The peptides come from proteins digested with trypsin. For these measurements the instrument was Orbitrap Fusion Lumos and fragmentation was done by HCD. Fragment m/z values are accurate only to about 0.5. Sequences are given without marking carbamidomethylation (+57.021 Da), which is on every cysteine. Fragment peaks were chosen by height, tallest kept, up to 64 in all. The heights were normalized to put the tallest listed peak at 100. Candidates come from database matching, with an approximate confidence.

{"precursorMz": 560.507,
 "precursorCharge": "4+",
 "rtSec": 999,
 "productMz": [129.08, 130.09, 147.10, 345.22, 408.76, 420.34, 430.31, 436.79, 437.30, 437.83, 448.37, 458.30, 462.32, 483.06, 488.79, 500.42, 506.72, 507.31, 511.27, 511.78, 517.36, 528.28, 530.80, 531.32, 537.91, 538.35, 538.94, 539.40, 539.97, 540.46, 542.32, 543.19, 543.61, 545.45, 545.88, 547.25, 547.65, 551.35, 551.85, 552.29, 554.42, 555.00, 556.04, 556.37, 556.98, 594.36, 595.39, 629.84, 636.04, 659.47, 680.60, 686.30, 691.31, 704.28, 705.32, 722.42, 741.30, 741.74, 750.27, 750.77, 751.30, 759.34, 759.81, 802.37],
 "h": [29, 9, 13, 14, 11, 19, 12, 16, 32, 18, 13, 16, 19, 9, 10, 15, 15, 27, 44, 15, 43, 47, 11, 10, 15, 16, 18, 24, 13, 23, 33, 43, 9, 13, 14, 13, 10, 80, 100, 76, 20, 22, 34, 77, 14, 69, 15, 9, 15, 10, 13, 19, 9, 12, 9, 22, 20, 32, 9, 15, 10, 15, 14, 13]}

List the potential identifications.
1. [Gln->pyro-Glu]-QAVEM[Oxidation]KNDKSEEEQSSSSVK (prob. 0.99)

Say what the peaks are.
147.10 y1 | 420.34 y4 | 507.31 y5 | 594.36 y6 | 722.42 y7 | 759.34 b13^2 | 556.37 precursor-18^4 | 595.39 y6 M+1

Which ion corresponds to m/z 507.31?
Peak at m/z 507.31, assigned y5: the last 5 residues (SSSVK), charge 1+.

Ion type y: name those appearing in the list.
y1, y4, y5, y6 and y7.

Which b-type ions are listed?
b13.